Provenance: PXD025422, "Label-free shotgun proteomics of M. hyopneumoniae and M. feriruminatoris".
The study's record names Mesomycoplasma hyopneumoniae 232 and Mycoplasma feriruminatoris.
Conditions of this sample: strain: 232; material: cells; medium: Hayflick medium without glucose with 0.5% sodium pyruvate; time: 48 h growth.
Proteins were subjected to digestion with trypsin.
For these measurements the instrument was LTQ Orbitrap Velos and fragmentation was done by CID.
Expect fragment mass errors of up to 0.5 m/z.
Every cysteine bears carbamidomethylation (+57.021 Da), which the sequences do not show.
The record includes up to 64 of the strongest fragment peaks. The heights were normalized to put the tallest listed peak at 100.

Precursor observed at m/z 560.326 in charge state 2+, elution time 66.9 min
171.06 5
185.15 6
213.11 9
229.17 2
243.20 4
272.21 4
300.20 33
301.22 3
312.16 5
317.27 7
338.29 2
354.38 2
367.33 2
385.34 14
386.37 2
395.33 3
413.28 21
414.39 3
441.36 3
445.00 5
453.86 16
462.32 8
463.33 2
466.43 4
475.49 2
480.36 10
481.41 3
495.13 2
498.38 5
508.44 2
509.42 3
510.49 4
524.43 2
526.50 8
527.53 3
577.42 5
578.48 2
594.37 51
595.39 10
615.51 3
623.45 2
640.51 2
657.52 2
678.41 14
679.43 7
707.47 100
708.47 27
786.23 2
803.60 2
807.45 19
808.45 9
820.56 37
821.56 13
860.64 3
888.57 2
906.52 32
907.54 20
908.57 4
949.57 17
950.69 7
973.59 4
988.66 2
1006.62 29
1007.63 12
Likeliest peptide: IGEIINYGIK
Confidence in the match: 0.99
Modified residues: none | Elemental formula: C52H86N12O15 | Theoretical neutral mass: 1118.6336 Da | Intensity explained: 71% | Backbone bonds with an ion: 9 of 9 | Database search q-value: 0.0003 | From protein: ATP synthase gamma chain (mhp480, Q600H5) | Residues: 147-156 | Precursor neutral mass: 1118.637 Da
Interpreted peaks:
- y3, 317.27
- y4, 480.36
- y5, 594.37
- y6, 707.47
- y6^2+, 354.38
- y7, 820.56
- y8, 949.57
- y9, 1006.62
- b2, 171.06
- b3, 300.20
- b4, 413.28
- b5, 526.50
- b6, 640.51
- b8, 860.64
- b9, 973.59
- y2-NH3, 243.20
- y4-H2O, 462.32
- y5-NH3, 577.42
- y9-H2O, 988.66
- b4-H2O, 395.33
- b5-H2O, 508.44
- b6-NH3, 623.45
- a3, 272.21
- a4, 385.34
- a5, 498.38
- b4 13C, 414.39
- y4 13C, 481.41
- b5 13C, 527.53
- y5-NH3 13C, 578.48
- y5 13C, 595.39
- y6 13C, 708.47
- y7 13C, 821.56
- y8 13C, 950.69
- y9 13C, 1007.63